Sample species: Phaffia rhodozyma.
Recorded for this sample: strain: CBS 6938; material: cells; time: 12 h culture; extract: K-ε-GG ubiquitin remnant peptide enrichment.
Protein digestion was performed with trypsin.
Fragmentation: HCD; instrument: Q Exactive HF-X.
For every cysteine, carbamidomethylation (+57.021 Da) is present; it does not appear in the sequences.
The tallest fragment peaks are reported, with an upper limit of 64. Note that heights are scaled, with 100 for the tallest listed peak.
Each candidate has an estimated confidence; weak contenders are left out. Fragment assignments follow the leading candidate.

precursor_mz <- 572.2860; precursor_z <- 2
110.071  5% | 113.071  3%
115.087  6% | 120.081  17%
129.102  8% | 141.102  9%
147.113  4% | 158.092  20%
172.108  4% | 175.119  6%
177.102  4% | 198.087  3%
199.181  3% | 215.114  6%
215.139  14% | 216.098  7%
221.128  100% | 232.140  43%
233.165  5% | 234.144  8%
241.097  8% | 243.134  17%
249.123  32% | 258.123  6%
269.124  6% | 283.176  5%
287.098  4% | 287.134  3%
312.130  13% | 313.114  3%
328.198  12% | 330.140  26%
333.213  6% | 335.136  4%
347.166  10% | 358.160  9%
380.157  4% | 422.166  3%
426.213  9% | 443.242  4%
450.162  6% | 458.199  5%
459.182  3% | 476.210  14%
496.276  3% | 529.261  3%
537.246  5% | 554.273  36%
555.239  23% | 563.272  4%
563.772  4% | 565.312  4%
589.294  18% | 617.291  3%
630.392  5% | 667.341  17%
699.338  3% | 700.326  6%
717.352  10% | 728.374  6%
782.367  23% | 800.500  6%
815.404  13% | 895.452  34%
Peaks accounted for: y1 +K 147.113; y2 +S 234.144; y3 +V 333.213; y4 +Y 496.276; y6 +GN 667.341; y7 +D 782.367; y8 +L 895.452; b2 +TF 249.123; y1-H2O 129.102; a2 221.128; precursor-NH3++ 563.772; int DGN 287.098; int GNY 335.136; int DGNY 450.162; immonium F 120.081
First choice: TFLDGNYVSK
Conf.: 0.99
PTMs: none
Precursor error: -2.9 ppm
Explained intensity: 38%
Bond coverage: 7 of 9
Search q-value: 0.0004
Source protein: Mucoidy inhibitor A (A0A0F7SQX2)
Residues: 412-421
Neutral mass: 1142.557 Da
Residues the ladder does not order: T1-F2, G5-N6